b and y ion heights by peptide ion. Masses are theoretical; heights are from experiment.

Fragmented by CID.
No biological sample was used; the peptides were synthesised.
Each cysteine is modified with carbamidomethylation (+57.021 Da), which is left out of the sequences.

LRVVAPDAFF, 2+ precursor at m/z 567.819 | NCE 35
166.086=30 [y1]
270.192=20 [b2]
313.155=170 [y2]
369.261=20 [b3]
384.192=20 [y3]
411.745=130 [b8²⁺]
468.329=170 [b4]
485.279=999 [b9²⁺]
499.219=10 [y4]
511.277=110 [y9²⁺]
539.366=649 [b5]
596.271=290 [y5]
636.419=20 [b6]
667.309=150 [y6]
751.446=50 [b7]
766.377=20 [y7]
822.483=529 [b8]
865.445=20 [y8]
969.552=360 [b9]

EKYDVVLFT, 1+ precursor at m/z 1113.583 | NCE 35
421.208=10 [b3]
536.235=30 [b4]
635.304=80 [b5]
734.372=180 [b6]
847.456=440 [b7]
984.540=10 [y8]
994.524=999 [b8]

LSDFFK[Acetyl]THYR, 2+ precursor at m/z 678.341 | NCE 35
201.123=20 [b2]
316.150=130 [b3]
338.182=440 [y2]
373.701=70 [y5²⁺]
447.235=130 [y6²⁺]
463.219=60 [b4]
475.241=480 [y3]
509.753=20 [b8²⁺]
520.769=999 [y7²⁺]
576.289=919 [y4]
578.283=749 [y8²⁺]
591.285=20 [b9²⁺]
610.287=100 [b5]
621.799=769 [y9²⁺]
746.394=839 [y5]
780.393=160 [b6]
881.440=80 [b7]
893.463=809 [y6]
1018.499=350 [b8]
1040.531=260 [y7]
1155.558=140 [y8]
1181.563=180 [b9]
1242.590=60 [y9]

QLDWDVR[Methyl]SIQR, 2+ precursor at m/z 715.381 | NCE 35
242.150=20 [b2]
303.178=30 [y2]
337.209=10 [y5²⁺]
357.177=30 [b3]
386.743=999 [y6²⁺]
416.262=20 [y3]
444.257=20 [y7²⁺]
503.294=170 [y4]
537.296=879 [y8²⁺]
543.256=40 [b4]
564.296=20 [b9²⁺]
594.810=190 [y9²⁺]
628.325=30 [b10²⁺]
651.352=60 [y10²⁺]
658.283=160 [b5]
673.410=50 [y5]
757.352=10 [b6]
772.479=340 [y6]
887.506=30 [y7]
927.468=20 [b7]
1014.500=20 [b8]
1073.585=30 [y8]
1127.584=30 [b9]
1255.643=70 [b10]

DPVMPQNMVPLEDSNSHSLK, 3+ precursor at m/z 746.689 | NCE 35
312.155=90 [b3]
443.196=90 [b4]
444.215=20 [y8²⁺]
613.804=90 [y11²⁺]
663.338=10 [y12²⁺]
782.350=20 [b7]
898.436=999 [y16²⁺]
913.391=20 [b8]
963.956=320 [y17²⁺]
1012.459=30 [b9]
1013.490=70 [y18²⁺]
1226.601=70 [y11]

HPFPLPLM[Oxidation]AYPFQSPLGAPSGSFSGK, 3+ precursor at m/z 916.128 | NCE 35
382.187=10 [b3]
383.690=10 [y8²⁺]
401.734=30 [b7²⁺]
438.235=30 [y4]
447.719=20 [y10²⁺]
475.252=40 [b8²⁺]
479.240=10 [b4]
510.770=80 [b9²⁺]
525.267=20 [y5]
552.788=200 [y12²⁺]
582.288=20 [y6]
592.324=200 [b5]
596.304=110 [y13²⁺]
640.828=20 [b11²⁺]
660.333=40 [y14²⁺]
689.377=10 [b6]
714.363=80 [b12²⁺]
766.373=599 [y8]
778.392=270 [b13²⁺]
782.394=509 [y16²⁺]
802.461=20 [b7]
821.908=649 [b14²⁺]
837.410=170 [y9]
863.925=70 [y17²⁺]
870.434=100 [b15²⁺]
894.432=290 [y10]
899.444=50 [y18²⁺]
926.976=30 [b16²⁺]
949.496=50 [b8]
955.487=190 [b17²⁺]
972.962=20 [y19²⁺]
991.006=999 [b18²⁺]
1007.516=40 [y11]
1020.534=110 [b9]
1029.504=30 [y20²⁺]
1039.532=10 [b19²⁺]
1078.030=60 [y21²⁺]
1083.048=130 [b20²⁺]
1104.568=410 [y12]
1111.559=20 [b21²⁺]
1134.572=20 [y22²⁺]
1155.075=20 [b22²⁺]
1183.099=20 [y23²⁺]
1183.597=370 [b10]
1191.600=180 [y13]
1228.609=100 [b23²⁺]
1256.633=80 [y24²⁺]
1272.125=90 [b24²⁺]
1280.650=20 [b11]
1300.636=20 [b25²⁺]
1319.659=20 [y14]
1427.718=30 [b12]
1466.727=20 [y15]
1555.777=40 [b13]
1563.780=170 [y16]
1642.809=30 [b14]

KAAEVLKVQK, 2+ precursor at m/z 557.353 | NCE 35
200.139=40 [b2]
271.176=30 [b3]
275.171=60 [y2]
357.747=20 [y6²⁺]
370.737=10 [b7²⁺]
374.240=150 [y3]
400.219=50 [b4]
420.271=20 [b8²⁺]
422.269=30 [y7²⁺]
457.787=140 [y8²⁺]
484.300=190 [b9²⁺]
493.306=999 [y9²⁺]
499.287=140 [b5]
502.335=140 [y4]
612.372=160 [b6]
615.419=250 [y5]
714.487=210 [y6]
740.466=130 [b7]
839.535=200 [b8]
843.530=140 [y7]
914.567=280 [y8]
967.594=190 [b9]
985.604=380 [y9]